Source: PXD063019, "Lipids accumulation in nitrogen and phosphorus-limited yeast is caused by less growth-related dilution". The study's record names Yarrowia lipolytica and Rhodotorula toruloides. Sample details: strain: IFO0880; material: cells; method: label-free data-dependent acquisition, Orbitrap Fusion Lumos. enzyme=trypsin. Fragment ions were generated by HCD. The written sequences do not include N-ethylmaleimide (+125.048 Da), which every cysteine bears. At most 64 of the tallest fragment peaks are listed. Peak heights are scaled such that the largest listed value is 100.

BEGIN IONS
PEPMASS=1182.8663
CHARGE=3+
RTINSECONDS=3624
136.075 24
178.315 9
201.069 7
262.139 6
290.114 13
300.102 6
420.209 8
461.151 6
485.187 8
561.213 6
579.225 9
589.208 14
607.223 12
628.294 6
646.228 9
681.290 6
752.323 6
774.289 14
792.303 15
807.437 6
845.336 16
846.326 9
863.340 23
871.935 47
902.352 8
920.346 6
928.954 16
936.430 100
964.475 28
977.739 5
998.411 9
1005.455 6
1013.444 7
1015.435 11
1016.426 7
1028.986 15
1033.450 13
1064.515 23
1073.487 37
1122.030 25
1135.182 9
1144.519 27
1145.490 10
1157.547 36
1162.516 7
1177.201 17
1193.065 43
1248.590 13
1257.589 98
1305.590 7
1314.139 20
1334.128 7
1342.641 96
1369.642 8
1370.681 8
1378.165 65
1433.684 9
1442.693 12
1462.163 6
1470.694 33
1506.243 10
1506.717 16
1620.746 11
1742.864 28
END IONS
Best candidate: GSYCAGQAGIEAADAEANPSSTILAHPSSSSASADK
Reliability: 99%
PTMs: only the fixed ones; Elemental formula: C146H228N42O59S; Precursor error: -2.3 ppm; Explained intensity: 86%; Protein match: Pre-mRNA-splicing factor SLU7 (AAT19DRAFT_13474, A0A2T0AEN5); Position in protein: 454-489; Protein's organism: Rhodotorula toruloides
Explained peaks:
mz,ion
136.075,Y immonium
262.139,y(2)
290.114,b(3)-H2O
300.102,int(CA)
420.209,y(4)
579.225,a(5)
589.208,b(5)-H2O
607.223,b(5)
646.228,b(6)-H2O
774.289,b(7)-H2O
792.303,b(7)
845.336,b(8)-H2O
863.340,b(8)
871.935,y(18)²⁺
902.352,b(9)-H2O
920.346,b(9)
928.954,y(19)²⁺
936.430,y(10)
964.475,y(20)²⁺
1005.455,a(10)
1015.435,b(10)-H2O
1016.426,b(10)-NH3
1028.986,y(21)²⁺
1033.450,b(10)
1064.515,y(22)²⁺
1073.487,y(11)
1122.030,y(23)²⁺
1144.519,y(12)
1157.547,y(24)²⁺
1177.201,precursor-NH3³⁺
1193.065,y(25)²⁺
1248.590,y(26)-H2O²⁺
1257.589,y(13)
1314.139,y(27)²⁺
1334.128,y(28)-NH3²⁺
1342.641,y(28)²⁺
1369.642,y(29)-NH3²⁺
1370.681,y(14)
1378.165,y(29)²⁺
1433.684,y(30)-NH3²⁺
1462.163,y(31)-NH3²⁺
1470.694,y(31)²⁺
1506.243,y(32)²⁺
1742.864,y(18)